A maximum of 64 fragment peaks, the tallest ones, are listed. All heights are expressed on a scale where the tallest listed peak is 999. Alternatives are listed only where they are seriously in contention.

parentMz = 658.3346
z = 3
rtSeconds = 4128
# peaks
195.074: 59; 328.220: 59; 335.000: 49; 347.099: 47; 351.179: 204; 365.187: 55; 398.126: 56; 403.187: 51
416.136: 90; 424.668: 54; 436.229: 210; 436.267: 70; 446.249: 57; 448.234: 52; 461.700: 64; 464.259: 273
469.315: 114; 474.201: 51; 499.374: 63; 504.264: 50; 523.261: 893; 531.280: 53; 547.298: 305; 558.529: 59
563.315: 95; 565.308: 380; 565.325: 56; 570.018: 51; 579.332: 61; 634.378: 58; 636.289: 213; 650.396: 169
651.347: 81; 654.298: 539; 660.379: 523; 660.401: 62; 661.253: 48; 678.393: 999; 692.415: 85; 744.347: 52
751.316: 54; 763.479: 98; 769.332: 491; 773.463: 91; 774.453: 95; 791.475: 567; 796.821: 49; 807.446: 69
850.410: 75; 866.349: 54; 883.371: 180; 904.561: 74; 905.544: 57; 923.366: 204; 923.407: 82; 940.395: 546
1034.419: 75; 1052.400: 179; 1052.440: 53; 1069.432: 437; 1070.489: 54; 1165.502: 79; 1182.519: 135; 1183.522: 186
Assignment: VNHITLILEGNDMSFNR
Reliability: very high, 99%
Other contenders: none in contention
Mods: none
Monoisotopic mass: 1971.9836 Da
Error: -0.8 ppm
Explained intensity: 81%
Observed mass: 1971.982 Da
Stretches of unproven order: V1-H3, F15-R17
What each peak is:
436.229 → y_3
523.261 → y_4
654.298 → y_5
769.332 → y_6
883.371 → y_7
940.395 → y_8
1069.432 → y_9
1182.519 → y_10
351.179 → b_3
464.259 → b_4
565.308 → b_5
678.393 → b_6
791.475 → b_7
904.561 → b_8
636.289 → y_5-H2O
751.316 → y_6-H2O
866.349 → y_7-NH3
923.366 → y_8-NH3
461.700 → y_8-H2O++
1052.400 → y_9-NH3
1165.502 → y_10-NH3
446.249 → b_4-H2O
547.298 → b_5-H2O
660.379 → b_6-H2O
773.463 → b_7-H2O
774.453 → b_7-NH3
651.347 → b_12-H2O++
436.267 → a_4
650.396 → a_6
763.479 → a_7
328.220 → int. ITL
1183.522 → y_10 iso1

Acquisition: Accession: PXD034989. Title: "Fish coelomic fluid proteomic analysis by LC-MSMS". Cleaved with trypsin. Mass spectrometer: timsTOF Pro.